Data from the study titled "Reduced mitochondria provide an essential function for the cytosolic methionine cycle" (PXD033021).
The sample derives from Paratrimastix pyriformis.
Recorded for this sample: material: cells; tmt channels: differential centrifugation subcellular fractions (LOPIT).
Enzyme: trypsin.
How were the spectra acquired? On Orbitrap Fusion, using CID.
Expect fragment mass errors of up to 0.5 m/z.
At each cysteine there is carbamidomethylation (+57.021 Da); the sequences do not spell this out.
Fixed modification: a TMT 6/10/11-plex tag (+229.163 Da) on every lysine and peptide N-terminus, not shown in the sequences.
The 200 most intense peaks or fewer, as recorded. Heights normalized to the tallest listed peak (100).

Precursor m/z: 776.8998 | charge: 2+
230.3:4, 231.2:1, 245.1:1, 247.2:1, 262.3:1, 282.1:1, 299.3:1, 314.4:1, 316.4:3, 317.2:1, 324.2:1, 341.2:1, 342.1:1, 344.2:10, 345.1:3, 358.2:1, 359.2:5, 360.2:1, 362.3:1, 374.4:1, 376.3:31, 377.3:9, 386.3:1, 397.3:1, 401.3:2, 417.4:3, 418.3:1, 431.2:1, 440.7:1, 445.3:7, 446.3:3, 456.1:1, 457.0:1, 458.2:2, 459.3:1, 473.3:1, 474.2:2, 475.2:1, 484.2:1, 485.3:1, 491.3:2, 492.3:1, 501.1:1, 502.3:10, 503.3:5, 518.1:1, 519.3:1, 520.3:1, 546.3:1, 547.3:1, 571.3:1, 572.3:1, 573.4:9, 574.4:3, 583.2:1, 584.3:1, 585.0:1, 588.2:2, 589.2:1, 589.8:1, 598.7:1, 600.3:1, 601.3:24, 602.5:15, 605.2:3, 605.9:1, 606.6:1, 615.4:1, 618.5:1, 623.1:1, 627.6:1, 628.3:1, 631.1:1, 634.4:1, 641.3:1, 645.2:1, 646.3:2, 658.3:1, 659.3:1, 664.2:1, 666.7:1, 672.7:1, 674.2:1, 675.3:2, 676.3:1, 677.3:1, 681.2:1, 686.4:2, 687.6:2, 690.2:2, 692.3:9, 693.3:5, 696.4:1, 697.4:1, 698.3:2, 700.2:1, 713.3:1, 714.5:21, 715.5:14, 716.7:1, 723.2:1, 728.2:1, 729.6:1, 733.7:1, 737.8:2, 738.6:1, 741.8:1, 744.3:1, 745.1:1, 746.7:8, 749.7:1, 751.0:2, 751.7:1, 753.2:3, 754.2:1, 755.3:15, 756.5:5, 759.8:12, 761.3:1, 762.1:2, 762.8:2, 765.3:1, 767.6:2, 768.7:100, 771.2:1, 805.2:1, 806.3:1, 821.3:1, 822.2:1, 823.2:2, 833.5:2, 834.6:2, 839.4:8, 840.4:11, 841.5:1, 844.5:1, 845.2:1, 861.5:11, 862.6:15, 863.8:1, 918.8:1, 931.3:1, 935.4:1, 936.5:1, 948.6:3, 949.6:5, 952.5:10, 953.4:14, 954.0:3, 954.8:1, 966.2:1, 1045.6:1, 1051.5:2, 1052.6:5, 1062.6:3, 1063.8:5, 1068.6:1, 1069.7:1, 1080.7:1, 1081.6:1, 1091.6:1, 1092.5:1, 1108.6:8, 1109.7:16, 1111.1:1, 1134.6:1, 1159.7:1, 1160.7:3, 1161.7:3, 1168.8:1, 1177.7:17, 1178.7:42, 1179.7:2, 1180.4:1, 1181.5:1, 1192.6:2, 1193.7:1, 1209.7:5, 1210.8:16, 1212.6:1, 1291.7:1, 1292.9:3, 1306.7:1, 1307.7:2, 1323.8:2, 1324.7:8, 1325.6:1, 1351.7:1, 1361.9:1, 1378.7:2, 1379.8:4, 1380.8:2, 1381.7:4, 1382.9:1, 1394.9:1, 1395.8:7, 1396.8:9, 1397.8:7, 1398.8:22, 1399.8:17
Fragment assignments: y3 +NSR = 376.3 | y4 +D = 491.3 | y6 +SN = 692.3 | y7 +F = 839.4 | y8 +L = 952.5 | y10 +GV = 1108.6 | y11 +T = 1209.7 | b1 +N = 344.2 | b2 +T = 445.3 | b3 +G = 502.3 | b4 +V = 601.3 | b5 +L = 714.5 | b6 +F = 861.5 | b7 +S = 948.6 | b8 +N = 1062.6 | b9 +D = 1177.7 | b11 +NS = 1378.7 | y3-NH3 = 359.2 | y6-NH3 = 675.3 | y11-NH3 = 1192.6 | b9-NH3 = 1160.7 | a1 = 316.4 | a2 = 417.4 | a4 = 573.4 | p-NH3^2 = 768.7 | y3-NH3 iso1 = 360.2 | y3 iso1 = 377.3 | b3 iso1 = 503.3 | y6-NH3 iso1 = 676.3 | y11-NH3 iso1 = 1193.7
Sequences that fit: {"NTGVLFSNDNSR": 0.99}
Mods: only the fixed ones | Share of listed intensity explained: 42% | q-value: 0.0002 | From protein: Nucleolar protein 1 (PAPYR_1303, A0ABQ8UXL4) | Species: Paratrimastix pyriformis | Measured neutral mass: 1551.785 Da